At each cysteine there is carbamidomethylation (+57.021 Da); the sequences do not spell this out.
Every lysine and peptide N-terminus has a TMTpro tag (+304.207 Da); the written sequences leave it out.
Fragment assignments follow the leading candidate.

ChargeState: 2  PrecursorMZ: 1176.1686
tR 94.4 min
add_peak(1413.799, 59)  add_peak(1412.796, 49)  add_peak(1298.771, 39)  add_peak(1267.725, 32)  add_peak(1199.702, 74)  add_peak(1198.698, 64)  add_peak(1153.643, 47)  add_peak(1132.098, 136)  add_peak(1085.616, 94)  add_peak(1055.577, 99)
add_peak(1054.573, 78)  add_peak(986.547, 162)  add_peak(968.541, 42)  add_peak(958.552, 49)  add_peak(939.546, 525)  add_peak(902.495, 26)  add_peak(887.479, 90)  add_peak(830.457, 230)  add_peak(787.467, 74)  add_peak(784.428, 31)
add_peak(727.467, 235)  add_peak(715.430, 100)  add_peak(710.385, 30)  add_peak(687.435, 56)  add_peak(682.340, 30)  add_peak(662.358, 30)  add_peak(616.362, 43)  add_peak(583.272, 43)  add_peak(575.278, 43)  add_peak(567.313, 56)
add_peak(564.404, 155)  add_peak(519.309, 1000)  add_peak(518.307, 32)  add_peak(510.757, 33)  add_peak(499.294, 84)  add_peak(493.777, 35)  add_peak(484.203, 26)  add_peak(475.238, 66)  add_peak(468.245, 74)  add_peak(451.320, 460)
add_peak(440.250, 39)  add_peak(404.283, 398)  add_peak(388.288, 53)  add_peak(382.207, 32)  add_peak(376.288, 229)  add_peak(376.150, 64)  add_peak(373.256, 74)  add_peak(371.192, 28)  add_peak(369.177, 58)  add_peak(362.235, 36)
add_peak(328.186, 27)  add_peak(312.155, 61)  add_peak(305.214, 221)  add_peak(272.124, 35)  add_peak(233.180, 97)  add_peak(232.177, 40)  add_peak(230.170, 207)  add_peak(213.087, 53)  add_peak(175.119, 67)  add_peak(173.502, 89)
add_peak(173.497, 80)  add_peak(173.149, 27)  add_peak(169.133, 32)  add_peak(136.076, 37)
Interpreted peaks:
  451.320 y1+ +K
  564.404 y2+ +L
  727.467 y3+ +Y
  939.546 y5+ +PD
  1054.573 y6+ +D
  1153.643 y7+ +V
  404.283 b1+ +V
  519.309 b2+ +D
  616.362 b3+ +P
  715.430 b4+ +V
  830.457 b5+ +D
  887.479 b6+ +G
  986.547 b7+ +V
  1085.616 b8+ +V
  1198.698 b9+ +L
  1412.796 b11+ +VD
  968.541 b7-H2O+
  376.288 a1+
  687.435 a4+
  958.552 a7+
  213.087 int(DP)
  272.124 int(VDG)
  312.155 int(DPV)
  328.186 int(LVD)
  369.177 int(PVDG)
  371.192 int(VDGV)
  376.150 int(PDY)
  468.245 int(PVDGV)
  567.313 int(PVDGVV)
  136.076 imm. Y
  305.214 tag ion
  1055.577 y6+ isotope
  1199.702 b9+ isotope
  1413.799 b11+ isotope
Putative peptide: VDPVDGVVLVDPDYLK
Estimated confidence: high, 99%
PTMs: only the fixed ones
Chemical formula: C96[13C]14H177N19[15N]4O32
Bond coverage: 14 of 15
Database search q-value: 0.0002
Source protein: Beta-arrestin-2 (Arrb2, P29067)
Protein's organism: Rattus norvegicus
Order not fixed by the main ion series: P12-D13

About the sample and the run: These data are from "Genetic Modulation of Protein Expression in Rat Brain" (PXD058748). Biological source: Rattus norvegicus. Sample conditions: material: whole brain. Enzymatic digestion was performed using trypsin. For these measurements the instrument was Orbitrap Fusion and fragmentation was done by HCD.